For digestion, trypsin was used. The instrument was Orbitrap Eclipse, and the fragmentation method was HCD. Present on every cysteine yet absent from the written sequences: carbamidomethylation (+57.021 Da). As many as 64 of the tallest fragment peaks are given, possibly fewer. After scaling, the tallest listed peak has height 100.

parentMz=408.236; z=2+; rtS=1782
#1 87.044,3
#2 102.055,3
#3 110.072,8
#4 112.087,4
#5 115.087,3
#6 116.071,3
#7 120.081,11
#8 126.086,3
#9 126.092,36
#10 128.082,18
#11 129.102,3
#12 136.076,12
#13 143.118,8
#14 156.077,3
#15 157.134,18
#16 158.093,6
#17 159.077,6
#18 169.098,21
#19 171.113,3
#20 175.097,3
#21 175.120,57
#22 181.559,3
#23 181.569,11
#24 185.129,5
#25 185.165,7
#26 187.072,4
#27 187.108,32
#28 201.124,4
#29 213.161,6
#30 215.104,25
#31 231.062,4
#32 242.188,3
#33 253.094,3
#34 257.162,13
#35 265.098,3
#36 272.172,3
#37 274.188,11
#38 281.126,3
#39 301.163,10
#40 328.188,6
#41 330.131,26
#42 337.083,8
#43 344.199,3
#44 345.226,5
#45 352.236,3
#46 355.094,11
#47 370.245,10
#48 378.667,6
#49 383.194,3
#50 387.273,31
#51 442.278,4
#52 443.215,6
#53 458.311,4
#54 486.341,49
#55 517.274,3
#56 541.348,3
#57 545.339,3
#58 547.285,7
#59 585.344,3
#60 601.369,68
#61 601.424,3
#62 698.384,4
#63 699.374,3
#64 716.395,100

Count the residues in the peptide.
Residues: 7.

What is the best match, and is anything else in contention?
{"VDDVLVR": "high"}

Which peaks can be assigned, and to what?
- y1, 175.120
- y2, 274.188
- y3, 387.273
- y4, 486.341
- y5, 601.369
- y6, 716.395
- b2, 215.104
- b3, 330.131
- y1-17, 158.093
- y2-17, 257.162
- y3-17, 370.245
- y6-18, 698.384
- y6-17, 699.374
- a2, 187.108
- internal-VL-28, 185.165
- internal-VL, 213.161
- internal-DD, 231.062
- internal-DVL, 328.188
- internal-DDVL, 443.215
- immonium R-17, 112.087